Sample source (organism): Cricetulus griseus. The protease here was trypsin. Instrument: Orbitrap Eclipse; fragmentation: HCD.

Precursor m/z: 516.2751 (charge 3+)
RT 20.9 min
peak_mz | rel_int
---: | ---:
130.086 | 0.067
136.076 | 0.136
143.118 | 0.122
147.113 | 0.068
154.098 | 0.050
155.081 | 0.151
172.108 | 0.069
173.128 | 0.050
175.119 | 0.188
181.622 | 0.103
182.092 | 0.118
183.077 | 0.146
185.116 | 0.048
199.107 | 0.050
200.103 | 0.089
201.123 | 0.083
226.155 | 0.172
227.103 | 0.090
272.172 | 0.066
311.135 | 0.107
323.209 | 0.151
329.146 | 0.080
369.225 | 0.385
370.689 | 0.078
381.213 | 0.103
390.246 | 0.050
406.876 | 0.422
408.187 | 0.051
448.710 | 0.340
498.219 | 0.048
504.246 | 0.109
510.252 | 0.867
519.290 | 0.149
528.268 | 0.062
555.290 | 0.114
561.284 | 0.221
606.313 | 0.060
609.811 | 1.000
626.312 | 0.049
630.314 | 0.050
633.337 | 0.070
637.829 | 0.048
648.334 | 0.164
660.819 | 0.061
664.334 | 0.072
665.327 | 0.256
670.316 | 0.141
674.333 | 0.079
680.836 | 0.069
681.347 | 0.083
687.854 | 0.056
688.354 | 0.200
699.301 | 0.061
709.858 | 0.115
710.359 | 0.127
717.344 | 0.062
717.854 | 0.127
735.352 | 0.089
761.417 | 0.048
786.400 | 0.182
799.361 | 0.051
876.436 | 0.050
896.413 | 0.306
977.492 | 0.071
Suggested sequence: KGPSTVTDLEESKR
Confidence: 90%
PTMs: none
Chemical formula: C64H111N19O25
Calculated monoisotopic mass: 1545.7999 Da
Mass error: +2.3 ppm
Matched intensity: 15%
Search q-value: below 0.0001
Observed mass: 1545.803 Da
Order taken from the database: P3-V6, S12-K13
Peak identities: y1 (175.119), y6^2 (381.213), y3 (390.246), y4 (519.290), y5-18 (630.314), y5 (648.334), y12^2 (681.347), y13^2 (709.858), y13^2+i (710.359), y6 (761.417), b8 (786.400), y7 (876.436), y8 (977.492)
Probably co-isolated: QAEPPKPEDGEPPR (3+), giving b2 (200.103), y2 (272.172), b3 (329.146), y3 (369.225), y5 (555.290), y6 (670.316), y7 (799.361), y8 (896.413)